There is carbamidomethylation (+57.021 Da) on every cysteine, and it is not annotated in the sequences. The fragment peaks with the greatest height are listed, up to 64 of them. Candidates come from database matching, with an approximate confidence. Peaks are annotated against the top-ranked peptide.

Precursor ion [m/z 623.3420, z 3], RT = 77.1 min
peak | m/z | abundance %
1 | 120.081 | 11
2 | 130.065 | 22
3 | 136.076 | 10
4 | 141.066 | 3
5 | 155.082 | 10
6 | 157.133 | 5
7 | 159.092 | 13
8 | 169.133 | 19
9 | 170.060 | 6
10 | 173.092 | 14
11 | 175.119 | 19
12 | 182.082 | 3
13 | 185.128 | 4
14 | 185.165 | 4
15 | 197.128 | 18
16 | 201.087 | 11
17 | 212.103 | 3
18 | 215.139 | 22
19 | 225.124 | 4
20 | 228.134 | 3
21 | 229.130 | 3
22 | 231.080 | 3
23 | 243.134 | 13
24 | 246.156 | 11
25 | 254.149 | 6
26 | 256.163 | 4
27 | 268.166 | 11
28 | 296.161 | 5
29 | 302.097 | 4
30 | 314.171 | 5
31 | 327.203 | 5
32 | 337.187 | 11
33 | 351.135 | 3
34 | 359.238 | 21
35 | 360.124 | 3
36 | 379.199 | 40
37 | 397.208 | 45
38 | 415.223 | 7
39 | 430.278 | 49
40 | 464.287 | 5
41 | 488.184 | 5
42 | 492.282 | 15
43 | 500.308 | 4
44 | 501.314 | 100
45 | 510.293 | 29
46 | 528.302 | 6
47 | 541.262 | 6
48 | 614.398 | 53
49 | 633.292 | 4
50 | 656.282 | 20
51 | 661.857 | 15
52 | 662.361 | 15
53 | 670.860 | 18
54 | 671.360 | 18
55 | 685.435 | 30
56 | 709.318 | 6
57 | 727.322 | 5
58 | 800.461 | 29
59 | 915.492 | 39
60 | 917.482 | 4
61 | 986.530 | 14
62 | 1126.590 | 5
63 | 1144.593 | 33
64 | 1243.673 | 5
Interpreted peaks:
ion	m/z
y1 +R	175.12
y2 +A	246.16
y3 +I	359.24
y4 +A	430.28
y5 +A	501.31
y6 +L	614.40
y7 +A	685.44
y8 +D	800.46
y9 +D	915.49
y10 +A	986.53
y12 +GT	1144.59
y13 +V	1243.67
y14(2+) +P	670.86
b2 +EL	243.13
b3 +A	314.17
b4 +T	415.22
b5 +I	528.30
y2-NH3	229.13
y12-H2O	1126.59
y14-H2O(2+)	661.86
b2-H2O	225.12
b3-H2O	296.16
b4-H2O	397.21
b5-H2O	510.29
a2	215.14
a5	500.31
internal AT-H2O	155.08
internal LA-CO	157.13
internal PV-CO	169.13
internal AT	173.09
internal LA	185.13
internal PV	197.13
internal PVG	254.15
internal ALA	256.16
internal ADD	302.10
internal ALAA	327.20
internal PVGTAD	541.26
y14-H2O(2+) isotope	662.36
y14(2+) isotope	671.36
Best hit: ELATIPVGTADDALAAIAR
How sure: 0.99
Chemical formula: C81H138N22O28; Matched intensity: 76%; Bond coverage: 16 of 18; Measured neutral mass: 1867.004 Da; Residues whose order the peaks leave open: E1-L2, G8-T9

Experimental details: Proteolysis: trypsin. Instrument = Q Exactive; fragmentation = HCD.